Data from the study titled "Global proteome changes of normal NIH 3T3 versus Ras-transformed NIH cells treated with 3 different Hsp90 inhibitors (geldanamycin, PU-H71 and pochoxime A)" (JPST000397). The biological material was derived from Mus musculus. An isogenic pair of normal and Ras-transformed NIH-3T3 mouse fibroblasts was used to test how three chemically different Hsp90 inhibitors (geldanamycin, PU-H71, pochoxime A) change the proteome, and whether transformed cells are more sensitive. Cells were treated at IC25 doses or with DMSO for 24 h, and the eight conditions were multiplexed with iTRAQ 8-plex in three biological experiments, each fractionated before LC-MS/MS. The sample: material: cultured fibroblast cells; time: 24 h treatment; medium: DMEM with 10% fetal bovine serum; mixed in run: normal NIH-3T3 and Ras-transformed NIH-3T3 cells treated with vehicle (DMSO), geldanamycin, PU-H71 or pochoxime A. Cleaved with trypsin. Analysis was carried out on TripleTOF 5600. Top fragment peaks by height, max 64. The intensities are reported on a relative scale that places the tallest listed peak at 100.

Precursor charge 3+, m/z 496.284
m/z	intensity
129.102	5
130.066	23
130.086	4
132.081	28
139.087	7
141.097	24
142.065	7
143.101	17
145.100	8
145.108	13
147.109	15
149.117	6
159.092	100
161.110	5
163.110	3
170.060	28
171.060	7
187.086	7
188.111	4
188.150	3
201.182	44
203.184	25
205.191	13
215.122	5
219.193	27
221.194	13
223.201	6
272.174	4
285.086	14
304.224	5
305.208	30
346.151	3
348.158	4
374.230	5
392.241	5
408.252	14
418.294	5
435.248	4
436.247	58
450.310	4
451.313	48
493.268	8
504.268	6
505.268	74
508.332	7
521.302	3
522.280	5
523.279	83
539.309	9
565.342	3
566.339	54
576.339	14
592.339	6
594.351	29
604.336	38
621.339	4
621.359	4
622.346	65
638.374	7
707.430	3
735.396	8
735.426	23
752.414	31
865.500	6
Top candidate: [iTRAQ8plex]-MSVIWDK[iTRAQ8plex] [very high, 99%]
Modifications: an iTRAQ 8-plex tag on the N-terminus and an iTRAQ 8-plex tag on K7 | Bond coverage: 6 of 6
Labelled peaks: 159.09 imm W; 305.21 tag ion; 408.25 a1; 436.25 b1; 451.31 y1; 505.27 b2-H2O; 523.28 b2; 566.34 y2; 594.35 a3; 604.34 b3-H2O; 622.35 b3; 707.43 a4; 735.40 y3-NH3; 735.43 b4; 752.41 y3; 865.50 y4